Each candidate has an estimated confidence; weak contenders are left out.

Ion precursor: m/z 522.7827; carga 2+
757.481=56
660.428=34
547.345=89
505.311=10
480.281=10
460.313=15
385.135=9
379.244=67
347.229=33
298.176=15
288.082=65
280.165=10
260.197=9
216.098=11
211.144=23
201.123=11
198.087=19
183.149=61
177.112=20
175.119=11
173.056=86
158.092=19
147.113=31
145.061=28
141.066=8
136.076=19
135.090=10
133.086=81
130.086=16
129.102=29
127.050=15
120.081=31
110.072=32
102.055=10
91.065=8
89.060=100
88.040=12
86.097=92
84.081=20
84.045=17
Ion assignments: {"y1 +K": 147.113, "y2 +L": 260.197, "y3 +S": 347.229, "y4 +I": 460.313, "y5 +S": 547.345, "y6 +I": 660.428, "y7 +P": 757.481, "y7++": 379.244, "b2 +N[+0.9840]G": 173.056, "b3 +D": 288.082, "b4 +P": 385.135, "y1-H2O": 129.102, "y1-NH3": 130.086, "a1": 88.040, "a2": 145.061, "int(PI-CO)": 183.149, "int(IS)": 201.123, "int(PI)": 211.144, "int(PIS-H2O)": 280.165, "int(PIS)": 298.176, "Imm-K-NH3": 84.081, "Imm-L/I": 86.097}
Rank 1: N[+0.9840]GDPISISLK, probability 0.98
Modified residues: deamidation on N1; Theoretical neutral mass: 1043.5499 Da; Mass error: +0.9 ppm; Cleavages seen: 8 of 9; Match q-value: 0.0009; Protein match: Coronin (coro1ca, A0A8P4KB27); Location: 1139-1148; Taxon: Dicentrarchus labrax; Neutral mass: 1043.551 Da

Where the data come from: This one is from Dicentrarchus labrax. Conditions of this sample: material: liver; time: 85 days of feeding. The protease here was trypsin. The experiment used Q Exactive as its mass spectrometer.